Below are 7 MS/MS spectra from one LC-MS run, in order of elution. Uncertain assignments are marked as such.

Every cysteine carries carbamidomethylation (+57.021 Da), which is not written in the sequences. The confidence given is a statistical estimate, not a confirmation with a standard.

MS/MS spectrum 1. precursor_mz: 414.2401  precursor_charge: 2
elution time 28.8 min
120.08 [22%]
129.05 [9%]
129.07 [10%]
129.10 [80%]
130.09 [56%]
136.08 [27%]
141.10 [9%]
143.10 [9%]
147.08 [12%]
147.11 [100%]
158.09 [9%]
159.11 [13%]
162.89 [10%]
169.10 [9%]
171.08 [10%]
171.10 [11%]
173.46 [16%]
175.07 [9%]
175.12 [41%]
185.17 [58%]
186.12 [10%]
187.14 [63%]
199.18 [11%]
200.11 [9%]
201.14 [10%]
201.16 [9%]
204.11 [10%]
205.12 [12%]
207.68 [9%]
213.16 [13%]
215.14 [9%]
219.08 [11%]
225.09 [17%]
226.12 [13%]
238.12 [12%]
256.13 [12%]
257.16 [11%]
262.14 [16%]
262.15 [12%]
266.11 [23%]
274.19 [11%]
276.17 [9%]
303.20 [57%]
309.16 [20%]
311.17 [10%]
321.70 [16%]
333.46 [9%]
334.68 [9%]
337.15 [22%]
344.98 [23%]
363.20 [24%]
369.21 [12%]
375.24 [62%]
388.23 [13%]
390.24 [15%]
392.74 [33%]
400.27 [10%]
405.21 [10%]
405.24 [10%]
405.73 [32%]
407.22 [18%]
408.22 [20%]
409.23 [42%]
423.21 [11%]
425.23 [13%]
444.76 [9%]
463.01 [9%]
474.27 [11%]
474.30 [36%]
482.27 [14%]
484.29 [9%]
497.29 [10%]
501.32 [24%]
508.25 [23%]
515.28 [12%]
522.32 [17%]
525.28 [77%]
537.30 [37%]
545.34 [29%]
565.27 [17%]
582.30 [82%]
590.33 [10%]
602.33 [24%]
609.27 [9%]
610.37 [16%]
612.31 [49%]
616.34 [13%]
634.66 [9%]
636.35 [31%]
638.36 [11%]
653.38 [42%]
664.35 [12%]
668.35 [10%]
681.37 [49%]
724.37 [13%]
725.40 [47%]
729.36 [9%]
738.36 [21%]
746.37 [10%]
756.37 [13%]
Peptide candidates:
#1 (carb)-RLPDGVK - 0.90
Theoretical neutral mass: 826.4661 Da; Precursor mass error: -0.5 ppm; Bond coverage: 5 of 6
Fragment matches:
m/z 147.11: y1
m/z 303.20: y3
m/z 515.28: y5
m/z 200.11: b1
m/z 525.28: b4
m/z 582.30: b5
m/z 681.37: b6
m/z 129.10: y1-H2O
m/z 130.09: y1-NH3
m/z 508.25: b4-NH3
m/z 565.27: b5-NH3
m/z 664.35: b6-NH3
m/z 497.29: a4
m/z 405.24: prec-H2O 2+
m/z 405.73: prec-NH3 2+

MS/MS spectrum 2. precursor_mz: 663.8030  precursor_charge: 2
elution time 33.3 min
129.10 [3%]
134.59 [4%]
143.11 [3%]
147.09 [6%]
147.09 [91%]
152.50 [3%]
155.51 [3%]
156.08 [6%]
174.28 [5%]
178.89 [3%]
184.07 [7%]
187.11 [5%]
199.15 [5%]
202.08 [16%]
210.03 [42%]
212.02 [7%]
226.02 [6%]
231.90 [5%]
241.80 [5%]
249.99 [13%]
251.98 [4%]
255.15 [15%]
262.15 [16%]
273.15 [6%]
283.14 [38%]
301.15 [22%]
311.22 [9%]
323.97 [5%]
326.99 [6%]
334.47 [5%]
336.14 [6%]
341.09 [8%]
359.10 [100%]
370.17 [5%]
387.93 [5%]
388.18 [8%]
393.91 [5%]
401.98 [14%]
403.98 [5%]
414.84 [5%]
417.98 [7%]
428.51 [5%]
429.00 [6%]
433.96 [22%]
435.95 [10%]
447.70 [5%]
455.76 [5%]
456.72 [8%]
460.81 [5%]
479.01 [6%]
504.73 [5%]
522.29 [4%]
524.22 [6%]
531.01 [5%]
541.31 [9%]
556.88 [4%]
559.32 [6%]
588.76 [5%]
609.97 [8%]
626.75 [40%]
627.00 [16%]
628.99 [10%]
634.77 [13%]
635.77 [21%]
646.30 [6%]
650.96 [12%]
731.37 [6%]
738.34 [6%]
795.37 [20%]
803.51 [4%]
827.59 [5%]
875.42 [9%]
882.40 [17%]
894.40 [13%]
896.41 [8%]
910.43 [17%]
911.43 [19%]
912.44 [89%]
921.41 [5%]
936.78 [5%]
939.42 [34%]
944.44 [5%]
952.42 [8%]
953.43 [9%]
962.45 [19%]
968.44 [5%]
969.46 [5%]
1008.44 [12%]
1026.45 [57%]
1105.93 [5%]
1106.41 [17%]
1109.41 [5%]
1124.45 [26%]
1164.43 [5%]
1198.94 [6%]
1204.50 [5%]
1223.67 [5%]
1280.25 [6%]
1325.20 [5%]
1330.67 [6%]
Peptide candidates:
#1 (carb)-GTVSGSGTIM(ox)DSR - 0.80
Fragment matches:
m/z 262.15: y2
m/z 524.22: y4
m/z 738.34: y6
m/z 795.37: y7
m/z 882.40: y8
m/z 939.42: y9
m/z 1026.45: y10
m/z 202.08: b2
m/z 301.15: b3
m/z 388.18: b4
m/z 731.37: y7-CH4SO
m/z 875.42: y9-CH4SO
m/z 921.41: y9-H2O
m/z 962.45: y10-CH4SO
m/z 1008.44: y10-H2O
m/z 504.73: y10-H2O 2+
m/z 184.07: b2-H2O
m/z 283.14: b3-H2O
m/z 370.17: b4-H2O
m/z 273.15: a3

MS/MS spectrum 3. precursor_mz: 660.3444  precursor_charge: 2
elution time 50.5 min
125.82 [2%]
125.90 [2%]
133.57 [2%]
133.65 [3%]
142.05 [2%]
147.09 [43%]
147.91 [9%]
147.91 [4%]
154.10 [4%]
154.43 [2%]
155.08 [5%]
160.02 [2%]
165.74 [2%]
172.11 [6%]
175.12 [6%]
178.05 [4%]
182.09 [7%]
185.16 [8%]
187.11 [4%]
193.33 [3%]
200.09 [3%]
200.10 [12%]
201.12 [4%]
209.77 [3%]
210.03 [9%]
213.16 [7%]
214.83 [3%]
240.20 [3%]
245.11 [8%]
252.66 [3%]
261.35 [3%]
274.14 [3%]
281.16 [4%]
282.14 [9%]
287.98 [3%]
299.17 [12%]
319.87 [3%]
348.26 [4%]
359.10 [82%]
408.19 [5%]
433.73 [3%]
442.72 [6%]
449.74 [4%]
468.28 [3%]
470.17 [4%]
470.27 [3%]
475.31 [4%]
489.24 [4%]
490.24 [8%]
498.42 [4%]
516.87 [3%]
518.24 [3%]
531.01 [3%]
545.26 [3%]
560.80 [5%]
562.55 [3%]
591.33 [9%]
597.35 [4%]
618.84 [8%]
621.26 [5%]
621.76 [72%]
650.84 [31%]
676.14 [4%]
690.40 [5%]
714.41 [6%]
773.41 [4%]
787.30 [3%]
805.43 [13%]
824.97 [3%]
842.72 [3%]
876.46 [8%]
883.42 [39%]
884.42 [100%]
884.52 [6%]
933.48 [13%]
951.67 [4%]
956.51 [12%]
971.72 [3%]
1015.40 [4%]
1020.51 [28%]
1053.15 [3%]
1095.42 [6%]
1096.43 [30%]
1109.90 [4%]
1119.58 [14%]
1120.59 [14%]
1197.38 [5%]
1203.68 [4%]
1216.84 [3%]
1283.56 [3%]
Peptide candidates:
#1 QAVSGADVVM(ox)GLR via the M+1 peak - 0.99
Theoretical neutral mass: 1317.6711 Da; Bond coverage: 8 of 12
Fragment matches:
m/z 175.12: y1
m/z 591.33: y5
m/z 690.40: y6
m/z 805.43: y7
m/z 876.46: y8
m/z 933.48: y9
m/z 1020.51: y10
m/z 1119.58: y11
m/z 200.10: b2
m/z 299.17: b3
m/z 956.51: y10-CH4SO
m/z 182.09: b2-H2O
m/z 281.16: b3-H2O
m/z 282.14: b3-NH3
m/z 172.11: a2
m/z 650.84: prec-H2O 2+
m/z 1120.59: y11 isotope

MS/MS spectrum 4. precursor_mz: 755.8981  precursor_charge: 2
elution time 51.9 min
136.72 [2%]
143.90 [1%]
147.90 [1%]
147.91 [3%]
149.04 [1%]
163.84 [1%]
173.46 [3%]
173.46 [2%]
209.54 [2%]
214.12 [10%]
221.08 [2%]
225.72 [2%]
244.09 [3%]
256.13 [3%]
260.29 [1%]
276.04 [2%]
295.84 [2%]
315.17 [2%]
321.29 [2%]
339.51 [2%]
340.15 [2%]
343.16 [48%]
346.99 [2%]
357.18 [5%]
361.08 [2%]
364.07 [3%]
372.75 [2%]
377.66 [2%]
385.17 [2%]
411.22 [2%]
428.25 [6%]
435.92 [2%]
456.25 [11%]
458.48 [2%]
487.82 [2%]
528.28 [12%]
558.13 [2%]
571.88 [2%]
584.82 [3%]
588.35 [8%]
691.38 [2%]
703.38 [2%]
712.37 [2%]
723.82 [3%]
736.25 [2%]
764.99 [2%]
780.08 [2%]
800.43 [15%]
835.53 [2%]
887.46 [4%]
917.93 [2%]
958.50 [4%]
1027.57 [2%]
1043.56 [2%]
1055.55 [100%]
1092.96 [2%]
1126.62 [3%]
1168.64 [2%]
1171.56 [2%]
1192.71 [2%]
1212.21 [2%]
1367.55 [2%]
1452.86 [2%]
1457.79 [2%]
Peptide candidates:
#1 VNEIPASPN(deam)GSGIVR - 0.98
Theoretical neutral mass: 1509.7787 Da; Precursor mass error: +1.9 ppm; Bond coverage: 8 of 14
Fragment matches:
m/z 588.35: y6
m/z 703.38: y7
m/z 800.43: y8
m/z 887.46: y9
m/z 958.50: y10
m/z 1055.55: y11
m/z 528.28: y11 2+
m/z 1168.64: y12
m/z 584.82: y12 2+
m/z 214.12: b2
m/z 343.16: b3
m/z 456.25: b4
m/z 315.17: a3
m/z 428.25: a4
m/z 244.09: int. NE
m/z 256.13: int. PAS
m/z 357.18: int. NEI
m/z 411.22: int. EIPA

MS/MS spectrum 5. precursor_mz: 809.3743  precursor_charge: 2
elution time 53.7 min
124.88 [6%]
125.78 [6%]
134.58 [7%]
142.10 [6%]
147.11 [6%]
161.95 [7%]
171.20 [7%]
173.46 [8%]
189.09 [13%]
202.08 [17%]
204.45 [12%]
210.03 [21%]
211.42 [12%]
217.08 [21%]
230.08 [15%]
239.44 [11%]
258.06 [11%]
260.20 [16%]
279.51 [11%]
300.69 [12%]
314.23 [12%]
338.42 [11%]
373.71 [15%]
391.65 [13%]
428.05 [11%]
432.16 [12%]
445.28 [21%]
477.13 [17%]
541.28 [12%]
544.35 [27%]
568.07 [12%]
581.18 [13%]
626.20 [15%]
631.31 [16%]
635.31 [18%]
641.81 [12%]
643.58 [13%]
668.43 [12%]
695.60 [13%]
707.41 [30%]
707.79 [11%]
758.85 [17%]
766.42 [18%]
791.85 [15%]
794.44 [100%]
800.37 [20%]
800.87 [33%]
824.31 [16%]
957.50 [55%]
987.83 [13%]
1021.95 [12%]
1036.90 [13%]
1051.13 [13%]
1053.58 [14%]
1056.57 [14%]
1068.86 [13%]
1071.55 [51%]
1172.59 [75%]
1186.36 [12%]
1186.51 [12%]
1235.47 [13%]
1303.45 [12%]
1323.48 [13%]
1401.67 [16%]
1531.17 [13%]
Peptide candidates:
#1 TDNN(deam)TNYSYVNAIK - 0.50
#2 TDN(deam)NTNYSYVNAIK - 0.45
These differ only in where the modification sits.
Fragment matches for the first candidate:
m/z 147.11: y1
m/z 260.20: y2
m/z 445.28: y4
m/z 544.35: y5
m/z 707.41: y6
m/z 794.44: y7
m/z 957.50: y8
m/z 1071.55: y9
m/z 1172.59: y10
m/z 1401.67: y12
m/z 758.85: y13 2+
m/z 217.08: b2
m/z 824.31: b7
m/z 635.31: y11-H2O 2+
m/z 189.09: a2
m/z 800.37: prec-H2O 2+
m/z 800.87: prec-NH3 2+
m/z 202.08: int. DN-CO
m/z 230.08: int. DN

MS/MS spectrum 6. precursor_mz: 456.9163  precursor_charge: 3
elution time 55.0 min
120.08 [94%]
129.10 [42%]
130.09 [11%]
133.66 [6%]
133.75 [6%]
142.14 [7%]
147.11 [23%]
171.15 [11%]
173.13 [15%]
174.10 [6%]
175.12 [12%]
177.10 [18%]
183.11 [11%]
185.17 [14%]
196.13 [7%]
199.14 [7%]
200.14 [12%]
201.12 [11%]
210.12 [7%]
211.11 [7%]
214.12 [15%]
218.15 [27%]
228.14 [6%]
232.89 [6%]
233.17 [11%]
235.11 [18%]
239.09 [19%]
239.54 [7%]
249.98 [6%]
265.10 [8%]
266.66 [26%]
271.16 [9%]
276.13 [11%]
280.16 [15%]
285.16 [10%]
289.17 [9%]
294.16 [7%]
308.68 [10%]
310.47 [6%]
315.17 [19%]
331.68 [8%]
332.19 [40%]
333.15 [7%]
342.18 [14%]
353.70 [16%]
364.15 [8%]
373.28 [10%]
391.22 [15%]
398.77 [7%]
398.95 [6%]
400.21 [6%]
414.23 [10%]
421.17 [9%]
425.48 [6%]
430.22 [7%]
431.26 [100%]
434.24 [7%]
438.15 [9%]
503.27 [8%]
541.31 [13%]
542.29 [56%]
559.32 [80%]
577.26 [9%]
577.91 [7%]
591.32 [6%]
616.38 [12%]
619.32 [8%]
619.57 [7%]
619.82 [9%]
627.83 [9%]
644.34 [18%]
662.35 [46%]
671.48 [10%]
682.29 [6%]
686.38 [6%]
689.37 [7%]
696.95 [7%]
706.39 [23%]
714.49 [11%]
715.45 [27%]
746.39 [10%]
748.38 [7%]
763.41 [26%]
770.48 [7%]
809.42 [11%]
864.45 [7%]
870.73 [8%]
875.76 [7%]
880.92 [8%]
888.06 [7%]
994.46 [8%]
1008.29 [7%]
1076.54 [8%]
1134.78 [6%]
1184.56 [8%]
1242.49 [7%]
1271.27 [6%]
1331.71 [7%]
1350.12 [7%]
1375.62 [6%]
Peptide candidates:
#1 LKDFTGFQVNAK via the M+1 peak - 0.99
Theoretical neutral mass: 1366.7245 Da; Bond coverage: 9 of 11
Fragment matches:
m/z 147.11: y1
m/z 218.15: y2
m/z 332.19: y3
m/z 431.26: y4
m/z 559.32: y5
m/z 280.16: y5 2+
m/z 706.39: y6
m/z 353.70: y6 2+
m/z 763.41: y7
m/z 864.45: y8
m/z 627.83: y11 2+
m/z 662.35: b6
m/z 331.68: b6 2+
m/z 809.42: b7
m/z 129.10: y1-H2O
m/z 130.09: y1-NH3
m/z 200.14: y2-H2O
m/z 201.12: y2-NH3
m/z 315.17: y3-NH3
m/z 414.23: y4-NH3
m/z 542.29: y5-NH3
m/z 689.37: y6-NH3
m/z 746.39: y7-NH3
m/z 294.16: b5-H2O 2+
m/z 644.34: b6-H2O
m/z 214.12: int. VN
m/z 228.14: int. QV
m/z 276.13: int. FQ
m/z 285.16: int. VNA
m/z 342.18: int. QVN
m/z 364.15: int. DFT
m/z 421.17: int. DFTG
m/z 120.08: immonium F

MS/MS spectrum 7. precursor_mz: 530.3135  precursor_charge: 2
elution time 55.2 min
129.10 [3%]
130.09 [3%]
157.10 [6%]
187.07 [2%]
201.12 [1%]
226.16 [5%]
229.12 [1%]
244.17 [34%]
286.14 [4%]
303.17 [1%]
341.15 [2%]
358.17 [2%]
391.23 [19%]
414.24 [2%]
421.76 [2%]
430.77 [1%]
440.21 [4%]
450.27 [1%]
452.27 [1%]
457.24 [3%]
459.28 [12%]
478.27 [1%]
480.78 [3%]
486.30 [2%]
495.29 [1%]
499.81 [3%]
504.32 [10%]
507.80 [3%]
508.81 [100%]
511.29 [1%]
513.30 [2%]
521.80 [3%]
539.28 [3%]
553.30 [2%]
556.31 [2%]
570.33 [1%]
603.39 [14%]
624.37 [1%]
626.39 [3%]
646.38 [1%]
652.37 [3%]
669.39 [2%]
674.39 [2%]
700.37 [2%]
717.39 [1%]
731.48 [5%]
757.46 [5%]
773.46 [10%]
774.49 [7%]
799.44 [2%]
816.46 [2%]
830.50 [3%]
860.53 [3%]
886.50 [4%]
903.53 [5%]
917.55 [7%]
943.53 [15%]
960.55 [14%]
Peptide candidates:
#1 VGEK(carb)VLFPK - 0.85
Theoretical neutral mass: 1058.6124 Da; Precursor mass error: +0.0 ppm; Bond coverage: 7 of 8
Fragment matches:
m/z 244.17: y2
m/z 391.23: y3
m/z 504.32: y4
m/z 603.39: y5
m/z 774.49: y6
m/z 903.53: y7
m/z 452.27: y7 2+
m/z 960.55: y8
m/z 480.78: y8 2+
m/z 157.10: b2
m/z 286.14: b3
m/z 457.24: b4
m/z 556.31: b5
m/z 669.39: b6
m/z 816.46: b7
m/z 130.09: y1-NH3
m/z 226.16: y2-H2O
m/z 757.46: y6-NH3
m/z 886.50: y7-NH3
m/z 943.53: y8-NH3
m/z 440.21: b4-NH3
m/z 539.28: b5-NH3
m/z 652.37: b6-NH3
m/z 799.44: b7-NH3
m/z 129.10: a2
m/z 521.80: prec-NH3 2+
m/z 187.07: int. GE
m/z 358.17: int. GEK(carb)
m/z 513.30: int. EK(carb)VL

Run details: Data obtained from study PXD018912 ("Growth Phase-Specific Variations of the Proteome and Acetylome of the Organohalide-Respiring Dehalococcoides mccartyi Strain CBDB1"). The sample was prepared from Dehalococcoides mccartyi CBDB1. The study examines how the proteome and the lysine acetylome of the organohalide-respiring bacterium Dehalococcoides mccartyi strain CBDB1 change across growth phases when it grows on 1,2,3-trichlorobenzene. Triplicate cultures were harvested in exponential and stationary phase. A second experiment also covered the inoculum and a control culture without electron acceptor, alongside transcript quantification of reductive dehalogenase genes. The sample: strain: CBDB1; material: cells; medium: carbonate-buffered synthetic medium with acetate, hydrogen and 1,2,3-trichlorobenzene. The protease here was trypsin.